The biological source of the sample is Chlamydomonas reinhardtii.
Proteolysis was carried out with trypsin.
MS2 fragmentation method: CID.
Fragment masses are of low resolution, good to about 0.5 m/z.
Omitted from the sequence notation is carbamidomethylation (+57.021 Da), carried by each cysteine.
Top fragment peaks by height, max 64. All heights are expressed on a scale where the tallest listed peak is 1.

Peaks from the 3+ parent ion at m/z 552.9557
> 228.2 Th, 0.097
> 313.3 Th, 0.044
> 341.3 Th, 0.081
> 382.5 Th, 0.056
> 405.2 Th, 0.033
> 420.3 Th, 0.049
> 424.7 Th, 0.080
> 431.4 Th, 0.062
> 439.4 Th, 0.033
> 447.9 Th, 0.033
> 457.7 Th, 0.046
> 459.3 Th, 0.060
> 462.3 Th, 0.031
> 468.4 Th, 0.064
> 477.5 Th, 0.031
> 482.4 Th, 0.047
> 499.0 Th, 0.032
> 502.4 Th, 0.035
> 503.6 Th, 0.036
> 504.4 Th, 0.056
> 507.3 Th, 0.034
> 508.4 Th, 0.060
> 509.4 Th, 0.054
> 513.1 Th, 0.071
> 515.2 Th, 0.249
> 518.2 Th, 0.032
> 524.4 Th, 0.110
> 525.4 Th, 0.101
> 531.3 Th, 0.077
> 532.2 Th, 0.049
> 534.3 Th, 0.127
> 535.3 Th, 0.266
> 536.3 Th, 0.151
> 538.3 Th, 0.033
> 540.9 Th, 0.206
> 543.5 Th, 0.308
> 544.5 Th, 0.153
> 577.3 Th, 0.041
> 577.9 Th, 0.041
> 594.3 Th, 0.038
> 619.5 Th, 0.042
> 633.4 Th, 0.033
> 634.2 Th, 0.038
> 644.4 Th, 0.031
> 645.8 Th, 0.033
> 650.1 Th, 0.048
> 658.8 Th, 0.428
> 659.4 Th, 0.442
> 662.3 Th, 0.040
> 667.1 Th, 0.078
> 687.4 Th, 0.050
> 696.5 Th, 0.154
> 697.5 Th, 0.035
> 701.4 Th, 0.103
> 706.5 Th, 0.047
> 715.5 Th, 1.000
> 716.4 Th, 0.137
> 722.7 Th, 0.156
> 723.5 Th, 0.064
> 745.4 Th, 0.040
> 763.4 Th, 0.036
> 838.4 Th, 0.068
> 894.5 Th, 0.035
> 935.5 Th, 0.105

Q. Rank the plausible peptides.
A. GGIIYHPGVTLENMR
Estimated confidence: confident

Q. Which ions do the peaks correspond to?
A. 420.3 -> y3, 662.3 -> y5, 763.4 -> y6, 577.3 -> y10^2+, 658.8 -> y11^2+, 715.5 -> y12^2+, 515.2 -> y13^3+, 534.3 -> y14^3+, 228.2 -> b3, 341.3 -> b4, 504.4 -> b5, 894.5 -> b9, 447.9 -> b9^2+, 745.4 -> y6-H2O

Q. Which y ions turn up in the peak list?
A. y3, y5, y6, y10, y11, y12, y13 and y14.

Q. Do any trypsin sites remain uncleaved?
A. Missed cleavages: none.

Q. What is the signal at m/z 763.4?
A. The peak at m/z 763.4 is assigned to y6, which represents the last 6 residues (TLENMR), charge 1+.

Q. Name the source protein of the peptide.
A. Glutamate dehydrogenase (gdh, Q7XXT3), residues 100 to 114.